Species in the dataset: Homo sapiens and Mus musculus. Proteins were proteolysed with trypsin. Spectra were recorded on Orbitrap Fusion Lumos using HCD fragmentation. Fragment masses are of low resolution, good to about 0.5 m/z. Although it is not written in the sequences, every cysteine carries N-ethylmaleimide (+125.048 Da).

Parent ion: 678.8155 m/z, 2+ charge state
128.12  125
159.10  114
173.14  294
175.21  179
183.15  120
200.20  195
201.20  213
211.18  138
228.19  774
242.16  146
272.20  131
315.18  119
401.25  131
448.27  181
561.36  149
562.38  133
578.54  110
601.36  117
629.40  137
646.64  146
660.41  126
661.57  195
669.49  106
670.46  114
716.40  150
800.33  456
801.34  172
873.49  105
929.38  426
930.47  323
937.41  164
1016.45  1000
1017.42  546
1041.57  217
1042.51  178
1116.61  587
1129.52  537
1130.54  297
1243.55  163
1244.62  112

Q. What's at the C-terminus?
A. Arginine (R)

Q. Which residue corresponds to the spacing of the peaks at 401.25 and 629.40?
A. The step is 228.15; cysteine (C) with N-ethylmaleimide has residue mass 228.06 and matches it.

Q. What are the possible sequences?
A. INISEGNCPER (confidence 0.99)

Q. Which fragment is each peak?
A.
175.21 y1
401.25 y3
629.40 y4
800.33 y6
929.38 y7
1016.45 y8
1129.52 y9
1243.55 y10
228.19 b2
211.18 b2-NH3
200.20 a2
801.34 y6 13C
930.47 y7 13C
1017.42 y8 13C
1130.54 y9 13C
1244.62 y10 13C

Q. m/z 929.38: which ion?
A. The peak at m/z 929.38 is the ion y7, which here means the last 7 residues (EGNCPER), charge 1+.

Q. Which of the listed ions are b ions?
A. b2.